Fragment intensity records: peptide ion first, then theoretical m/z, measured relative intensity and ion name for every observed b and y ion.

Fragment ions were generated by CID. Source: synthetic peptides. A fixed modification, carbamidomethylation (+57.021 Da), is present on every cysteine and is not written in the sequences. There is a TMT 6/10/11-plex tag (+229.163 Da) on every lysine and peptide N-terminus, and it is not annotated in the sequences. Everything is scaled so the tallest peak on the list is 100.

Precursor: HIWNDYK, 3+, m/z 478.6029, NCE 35
448.235 : 100 b5 2+
376.276 : 87 y1
333.700 : 74 b3 2+
539.339 : 72 y2
390.721 : 60 b4 2+
367.229 : 55 b1
654.366 : 51 y3
768.409 : 38 y4
666.393 : 26 b3
529.766 : 19 b6 2+
384.708 : 11 y4 2+
534.290 : 6 y6 2+
270.173 : 4 y2 2+
480.313 : 4 b2
895.462 : 4 b5
780.435 : 2 b4

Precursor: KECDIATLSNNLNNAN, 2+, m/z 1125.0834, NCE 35
1059.057 : 100 b15 2+
991.528 : 89 b4
909.495 : 71 b12 2+
852.953 : 64 b11 2+
1023.538 : 57 b14 2+
1389.781 : 57 b8
1175.649 : 45 b6
966.517 : 44 b13 2+
1104.612 : 30 b5
1276.697 : 26 b7
1258.639 : 20 y12
1476.813 : 18 b9
795.932 : 13 b10 2+
695.394 : 12 b8 2+
716.471 : 12 b2
1590.856 : 12 b10
587.428 : 10 b1
738.910 : 10 b9 2+
1817.983 : 8 b12
1704.899 : 7 b11
860.386 : 6 y8
973.470 : 5 y9
659.311 : 4 y6
1074.517 : 4 y10
773.354 : 3 y7
876.501 : 3 b3
432.184 : 2 y4
545.268 : 2 y5
1145.555 : 1 y11
1373.666 : 1 y13
1932.026 : 1 b13

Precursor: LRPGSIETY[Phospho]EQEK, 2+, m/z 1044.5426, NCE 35
1005.449 : 100 y5
982.588 : 41 b7
1589.730 : 24 y11
499.355 : 20 b2
376.276 : 18 y1
873.419 : 15 y12 2+
1106.497 : 14 y6
856.908 : 12 b12 2+
1712.809 : 12 b12
633.377 : 11 y3
853.546 : 9 b6
1455.708 : 9 b10
1492.677 : 8 y10
505.318 : 7 y2
1583.767 : 5 b11
343.254 : 4 b1
1083.636 : 4 b8
1326.666 : 4 b9
653.430 : 3 b4
740.462 : 3 b5
762.419 : 3 y4
792.387 : 3 b11 2+
795.369 : 3 y11 2+
1348.624 : 3 y8
1435.656 : 3 y9
663.836 : 2 b9 2+
718.331 : 2 y9 2+
728.358 : 2 b10 2+
746.842 : 2 y10 2+
1745.831 : 2 y12
491.798 : 1 b7 2+
596.408 : 1 b3

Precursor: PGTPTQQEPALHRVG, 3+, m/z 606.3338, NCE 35
749.442 : 100 y7
581.352 : 45 y5
375.224 : 43 y7 2+
485.292 : 42 b3
811.451 : 24 b6
1068.552 : 22 b8
468.268 : 19 y4
683.393 : 16 b5
582.345 : 15 b4
331.209 : 11 y3
878.484 : 11 y8
743.896 : 9 b12 2+
939.510 : 8 b7
652.389 : 7 y6
503.775 : 6 y9 2+
567.804 : 6 y10 2+
1006.543 : 6 y9
327.223 : 4 b1
666.855 : 4 y12 2+
821.947 : 4 b13 2+
745.889 : 3 y14 2+
384.244 : 2 b2
439.746 : 2 y8 2+
234.638 : 1 y4 2+
1349.726 : 1 b11

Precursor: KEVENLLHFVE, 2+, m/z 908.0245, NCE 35
711.429 : 100 b8 2+
784.964 : 80 b9 2+
834.498 : 47 b10 2+
1284.793 : 38 b7
642.900 : 35 b7 2+
586.358 : 25 b6 2+
1171.709 : 12 b6
529.816 : 8 b5 2+
531.256 : 7 y4
944.582 : 5 b4
1058.625 : 5 b5
587.428 : 4 b1
716.471 : 3 b2
644.340 : 2 y5
815.539 : 2 b3
871.467 : 2 y7
757.424 : 1 y6
1099.578 : 1 y9